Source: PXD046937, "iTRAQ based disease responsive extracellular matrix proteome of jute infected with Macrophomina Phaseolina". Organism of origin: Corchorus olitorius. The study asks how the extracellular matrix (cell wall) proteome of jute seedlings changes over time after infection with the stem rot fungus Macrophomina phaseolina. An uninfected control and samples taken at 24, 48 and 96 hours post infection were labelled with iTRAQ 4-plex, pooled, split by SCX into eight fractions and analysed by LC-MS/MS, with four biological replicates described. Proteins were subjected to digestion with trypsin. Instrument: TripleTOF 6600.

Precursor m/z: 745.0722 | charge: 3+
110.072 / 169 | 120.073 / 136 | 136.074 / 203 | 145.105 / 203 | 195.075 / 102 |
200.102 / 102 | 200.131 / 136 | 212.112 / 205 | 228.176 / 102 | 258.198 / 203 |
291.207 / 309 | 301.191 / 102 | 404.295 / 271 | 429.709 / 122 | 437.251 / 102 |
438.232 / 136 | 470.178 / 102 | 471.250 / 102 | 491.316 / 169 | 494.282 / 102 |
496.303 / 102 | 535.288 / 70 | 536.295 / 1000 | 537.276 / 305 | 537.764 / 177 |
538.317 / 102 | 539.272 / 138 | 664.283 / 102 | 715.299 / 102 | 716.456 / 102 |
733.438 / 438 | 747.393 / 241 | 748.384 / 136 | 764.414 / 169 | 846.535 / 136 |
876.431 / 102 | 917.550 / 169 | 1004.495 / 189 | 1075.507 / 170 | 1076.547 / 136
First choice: [iTRAQ4plex]-LYDPNQEALQALGGTNIK[iTRAQ4plex] (confidence 99%)
Modifications: an iTRAQ 4-plex tag on the N-terminus and an iTRAQ 4-plex tag on K18
Formula: C93[13C]6H161N25[15N]2O31
Mass error: -2.1 ppm
Backbone bonds with an ion: 10 of 17
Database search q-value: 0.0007
Protein match: glucan endo-1,3-beta-D-glucosidase (COLO4_21311, A0A1R3IU31)
Species: Corchorus olitorius
Neutral mass: 2232.195 Da
Order taken from the database: Y2-D3, P4-N5, Q6-E7, L9-Q10, G13-N16
Annotation:
m/z 291.21: y1
m/z 404.30: y2
m/z 733.44: y6
m/z 846.54: y7
m/z 917.55: y8
m/z 258.20: b1
m/z 536.30: b3
m/z 747.39: b5
m/z 1004.50: b7
m/z 1075.51: b8
m/z 301.19: y4-H2O++
m/z 200.10: QA internal
m/z 136.07: imm Y
m/z 748.38: b5 isotope